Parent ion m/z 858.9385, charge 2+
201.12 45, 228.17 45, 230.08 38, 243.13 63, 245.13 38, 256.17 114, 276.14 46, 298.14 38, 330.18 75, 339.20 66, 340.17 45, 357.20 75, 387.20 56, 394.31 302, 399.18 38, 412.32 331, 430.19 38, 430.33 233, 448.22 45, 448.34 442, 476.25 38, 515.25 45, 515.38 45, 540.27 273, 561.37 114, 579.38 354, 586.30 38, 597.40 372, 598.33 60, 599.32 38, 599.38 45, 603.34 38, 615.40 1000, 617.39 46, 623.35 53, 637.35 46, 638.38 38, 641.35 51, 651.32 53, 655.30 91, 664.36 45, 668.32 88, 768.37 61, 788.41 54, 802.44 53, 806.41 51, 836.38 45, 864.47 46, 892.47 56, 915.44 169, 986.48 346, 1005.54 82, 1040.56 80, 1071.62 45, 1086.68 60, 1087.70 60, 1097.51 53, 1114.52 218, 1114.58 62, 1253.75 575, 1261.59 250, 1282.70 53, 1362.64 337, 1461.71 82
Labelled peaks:
m/z 228.17: a3
m/z 256.17: b3
m/z 448.22: internal-TFQA
m/z 476.25: internal-VTFQ
m/z 540.27: y4
m/z 603.34: b6
m/z 655.30: y5
m/z 768.37: y6
m/z 802.44: b8
m/z 915.44: y7
m/z 986.48: y8
m/z 1097.51: y9-NH3
m/z 1114.52: y9
m/z 1261.59: y10
m/z 1362.64: y11
m/z 1461.71: y12
Sequence: VGVVTFQAFIDFMSR
Reliability: 99%
Not ruled out: none close
Modifications: none
Molecular formula: C80H121N19O21S
Calculated monoisotopic mass: 1715.8705 Da
Precursor error: -4.7 ppm
Matched intensity: 28%
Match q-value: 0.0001
Measured neutral mass: 1715.862 Da
Residues the ladder does not order: V1-V3, F12-R15

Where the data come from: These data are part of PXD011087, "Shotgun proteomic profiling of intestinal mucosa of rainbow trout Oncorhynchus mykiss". Sample from Oncorhynchus mykiss. Peptides were produced with trypsin as the protease. The instrument was TripleTOF 5600.